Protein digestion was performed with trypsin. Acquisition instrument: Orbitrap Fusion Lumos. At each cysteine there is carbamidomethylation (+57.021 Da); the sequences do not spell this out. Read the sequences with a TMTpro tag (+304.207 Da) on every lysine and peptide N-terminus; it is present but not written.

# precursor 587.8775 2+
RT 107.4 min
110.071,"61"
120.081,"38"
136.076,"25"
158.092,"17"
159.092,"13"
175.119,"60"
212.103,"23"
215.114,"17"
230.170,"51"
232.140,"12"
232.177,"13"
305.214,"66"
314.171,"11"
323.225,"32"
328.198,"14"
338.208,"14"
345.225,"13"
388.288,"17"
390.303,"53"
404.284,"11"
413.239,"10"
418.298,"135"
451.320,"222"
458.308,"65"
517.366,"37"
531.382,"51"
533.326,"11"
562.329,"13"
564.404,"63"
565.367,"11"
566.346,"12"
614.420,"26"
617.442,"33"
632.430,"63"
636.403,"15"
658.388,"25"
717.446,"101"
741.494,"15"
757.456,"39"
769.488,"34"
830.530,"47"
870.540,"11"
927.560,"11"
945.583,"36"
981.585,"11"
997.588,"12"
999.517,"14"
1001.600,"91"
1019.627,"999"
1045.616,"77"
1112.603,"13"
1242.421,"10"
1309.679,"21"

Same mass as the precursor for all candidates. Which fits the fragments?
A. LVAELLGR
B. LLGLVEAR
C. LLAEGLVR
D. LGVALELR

LVAELLGR, labeled A. Matched ions (b and y): 10 for A, 4 for B, 4 for C and 3 for D.

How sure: near certain, 99%
Ion assignments: 158.092 = y1-NH3; 175.119 = y1; 215.114 = y2-NH3; 232.140 = y2; 305.214 = tag ion; 314.171 = internal-AEL; 328.198 = y3-NH3; 345.225 = y3; 390.303 = a1; 413.239 = internal-VAEL; 418.298 = b1; 458.308 = y4; 517.366 = b2; 658.388 = y6; 717.446 = b4; 757.456 = y7; 830.530 = b5